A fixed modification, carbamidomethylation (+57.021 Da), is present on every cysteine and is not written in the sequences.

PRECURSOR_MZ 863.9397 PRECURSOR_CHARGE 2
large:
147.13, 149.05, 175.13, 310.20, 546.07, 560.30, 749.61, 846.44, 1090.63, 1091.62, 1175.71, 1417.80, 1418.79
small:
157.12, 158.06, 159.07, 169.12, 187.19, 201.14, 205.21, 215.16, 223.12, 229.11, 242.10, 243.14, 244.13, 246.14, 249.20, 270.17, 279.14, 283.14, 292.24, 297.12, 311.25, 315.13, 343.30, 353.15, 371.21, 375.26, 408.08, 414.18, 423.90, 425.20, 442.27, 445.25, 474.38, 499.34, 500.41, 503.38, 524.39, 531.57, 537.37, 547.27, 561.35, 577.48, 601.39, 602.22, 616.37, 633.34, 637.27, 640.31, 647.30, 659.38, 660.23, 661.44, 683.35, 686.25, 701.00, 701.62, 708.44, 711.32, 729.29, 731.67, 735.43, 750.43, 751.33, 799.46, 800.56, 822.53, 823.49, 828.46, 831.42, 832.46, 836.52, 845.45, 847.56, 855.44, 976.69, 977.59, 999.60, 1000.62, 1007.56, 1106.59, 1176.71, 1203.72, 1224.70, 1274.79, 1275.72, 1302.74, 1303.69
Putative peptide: YLIRDGEENIVDYK
Conf.: very strong
Alternatives: none in contention
Molecular formula: C77H119N19O26
Matched intensity: 30%
Cleavages seen: 6 of 13
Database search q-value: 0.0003
Stretches of unproven order: Y1-E8
Labelled peaks: 1417.80 [b12], 310.20 [y2], 1090.63 [b9], 147.13 [y1], 1418.79 [b12 isotope], 1091.62 [b9 isotope], 976.69 [b8], 425.20 [y3], 1302.74 [b11], 1203.72 [b10], 524.39 [y4], 1303.69 [b11 isotope], 977.59 [b8 isotope], 249.20 [a2], 637.27 [y5], 292.24 [y2-H2O]

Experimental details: The sample was prepared from Trypanosoma brucei. Recorded for this sample: strain: procyclic form 29-13; material: mitochondrial extract; extract: streptavidin pulldown of biotinylated proteins; genotype: RESC6-TurboID, RESC14 RNAi. Proteolysis: trypsin. How were the spectra acquired? On Orbitrap Fusion Lumos, using HCD. Low-resolution MS/MS; allow 0.5 m/z on fragment masses.